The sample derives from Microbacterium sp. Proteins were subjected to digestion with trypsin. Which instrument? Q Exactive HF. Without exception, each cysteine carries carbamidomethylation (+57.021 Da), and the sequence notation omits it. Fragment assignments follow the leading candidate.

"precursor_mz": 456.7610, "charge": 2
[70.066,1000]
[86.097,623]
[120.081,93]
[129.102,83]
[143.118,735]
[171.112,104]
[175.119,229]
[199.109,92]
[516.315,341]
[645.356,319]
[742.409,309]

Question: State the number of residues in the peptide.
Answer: Peptide length = 8 residues.

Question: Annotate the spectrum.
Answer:
mz,ion
175.119,y1+
516.315,y4+
645.356,y5+
742.409,y6+
171.112,b2+
143.118,a2+
70.066,imm P
86.097,imm L/I

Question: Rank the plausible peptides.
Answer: GLPEDLLR - 99%

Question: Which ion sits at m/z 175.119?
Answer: mz=175.119; ion=y1+; description=the last residue (R), charge 1+